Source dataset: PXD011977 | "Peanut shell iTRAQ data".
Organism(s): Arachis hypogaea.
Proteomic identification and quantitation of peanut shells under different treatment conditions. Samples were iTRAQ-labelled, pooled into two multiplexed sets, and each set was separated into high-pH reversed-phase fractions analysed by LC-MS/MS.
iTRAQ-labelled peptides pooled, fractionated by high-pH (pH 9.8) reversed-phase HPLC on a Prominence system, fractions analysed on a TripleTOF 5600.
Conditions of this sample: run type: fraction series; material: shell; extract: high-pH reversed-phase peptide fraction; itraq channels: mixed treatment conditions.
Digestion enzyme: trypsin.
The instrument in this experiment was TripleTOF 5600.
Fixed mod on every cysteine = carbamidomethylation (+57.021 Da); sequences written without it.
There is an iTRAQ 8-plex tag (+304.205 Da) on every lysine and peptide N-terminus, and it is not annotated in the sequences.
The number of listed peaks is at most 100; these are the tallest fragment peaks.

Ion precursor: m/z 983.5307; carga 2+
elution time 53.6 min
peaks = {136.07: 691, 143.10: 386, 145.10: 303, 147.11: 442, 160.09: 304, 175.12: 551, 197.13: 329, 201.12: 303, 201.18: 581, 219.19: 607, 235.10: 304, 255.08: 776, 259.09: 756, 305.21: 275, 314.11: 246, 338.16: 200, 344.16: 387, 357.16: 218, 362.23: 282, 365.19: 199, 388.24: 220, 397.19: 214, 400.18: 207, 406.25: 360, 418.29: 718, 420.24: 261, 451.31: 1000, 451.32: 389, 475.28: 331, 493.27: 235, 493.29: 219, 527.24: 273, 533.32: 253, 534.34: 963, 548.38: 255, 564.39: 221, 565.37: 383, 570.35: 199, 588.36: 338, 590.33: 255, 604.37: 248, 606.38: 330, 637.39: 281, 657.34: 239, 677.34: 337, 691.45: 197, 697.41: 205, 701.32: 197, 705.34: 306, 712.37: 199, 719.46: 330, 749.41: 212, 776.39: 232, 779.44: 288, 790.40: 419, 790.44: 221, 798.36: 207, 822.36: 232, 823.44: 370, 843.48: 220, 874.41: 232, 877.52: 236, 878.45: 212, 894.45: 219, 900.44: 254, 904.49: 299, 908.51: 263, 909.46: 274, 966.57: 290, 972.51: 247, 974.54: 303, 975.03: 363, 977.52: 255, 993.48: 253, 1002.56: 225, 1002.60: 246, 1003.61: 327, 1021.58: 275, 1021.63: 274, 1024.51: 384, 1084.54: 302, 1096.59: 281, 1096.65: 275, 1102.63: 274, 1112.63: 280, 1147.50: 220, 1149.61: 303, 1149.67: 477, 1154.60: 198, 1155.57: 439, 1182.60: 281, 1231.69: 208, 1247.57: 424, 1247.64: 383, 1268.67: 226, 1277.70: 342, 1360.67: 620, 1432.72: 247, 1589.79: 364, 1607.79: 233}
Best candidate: TSIIYNFSSDFVLR
Chance of being right: 99%
Theoretical neutral mass: 1965.0514 Da
Error: -2.3 ppm
Cleavages seen: 8 of 13
What each peak is:
534.34 y4
1360.67 y11
175.12 y1
823.44 y7
975.03 parent-NH3 2+
406.25 b1
588.36 b3-H2O
475.28 b2-H2O
606.38 b3
719.46 b4
974.54 parent-H2O 2+
1084.54 y9
1432.72 b10
493.29 b2